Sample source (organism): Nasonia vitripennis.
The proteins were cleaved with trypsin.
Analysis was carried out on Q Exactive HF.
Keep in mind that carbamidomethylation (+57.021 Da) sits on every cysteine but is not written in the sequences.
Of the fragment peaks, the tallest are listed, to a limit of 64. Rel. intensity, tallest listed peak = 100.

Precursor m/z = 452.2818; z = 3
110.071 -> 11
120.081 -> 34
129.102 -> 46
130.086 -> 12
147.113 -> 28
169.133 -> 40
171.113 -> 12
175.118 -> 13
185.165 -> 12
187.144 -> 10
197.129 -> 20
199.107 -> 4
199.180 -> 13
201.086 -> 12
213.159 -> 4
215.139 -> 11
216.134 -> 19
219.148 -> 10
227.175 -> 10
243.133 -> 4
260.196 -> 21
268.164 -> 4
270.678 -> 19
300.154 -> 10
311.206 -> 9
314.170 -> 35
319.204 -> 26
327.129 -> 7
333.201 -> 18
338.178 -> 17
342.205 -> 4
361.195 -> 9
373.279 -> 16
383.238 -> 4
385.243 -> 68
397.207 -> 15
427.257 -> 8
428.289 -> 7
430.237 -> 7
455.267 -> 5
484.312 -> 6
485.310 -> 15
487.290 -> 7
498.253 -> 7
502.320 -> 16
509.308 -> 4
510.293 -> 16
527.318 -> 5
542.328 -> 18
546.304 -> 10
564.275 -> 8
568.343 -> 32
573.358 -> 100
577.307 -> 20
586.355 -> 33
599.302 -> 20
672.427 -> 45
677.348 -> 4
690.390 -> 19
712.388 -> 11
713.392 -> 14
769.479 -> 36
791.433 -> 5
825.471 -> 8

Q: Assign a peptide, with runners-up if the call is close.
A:
- SKIVGTPVAELLK | confident

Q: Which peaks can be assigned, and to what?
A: 573.358: y5+, 385.243: y7++, 129.102: y1-H2O+, 672.427: y6+, 169.133: internal-PV-CO, 769.479: y7+, 314.170: internal-AEL, 586.355: b6+, 568.343: b6-H2O+, 147.113: y1+, 260.196: y2+, 197.129: internal-PV, 216.134: b2+, 333.201: b7-H2O++, 373.279: y3+, 510.293: internal-PVAEL, 502.320: y4+, 397.207: internal-PVAE, 485.310: b5+, 199.180: internal-LL-CO, 201.086: internal-AE, 130.086: y1-NH3+, 171.113: internal-VA, 185.165: internal-IV-CO, 215.139: internal-EL-CO, 300.154: internal-VAE, 227.175: internal-LL, 187.144: y3++, 311.206: b3-H2O+, 427.257: b9++, 428.289: b4+, 484.312: y4-H2O+, 213.159: internal-IV, 268.164: internal-PVA, 342.205: b7++, 243.133: internal-EL, 199.107: b2-NH3+
Likely also present: TPGGDVLLTHWR, charge 3, m/z 451.24; its peaks: 175.118: y1+, 361.195: y2+, 498.253: y3+, 599.302: y4+, 712.388: y5+, 825.471: y6+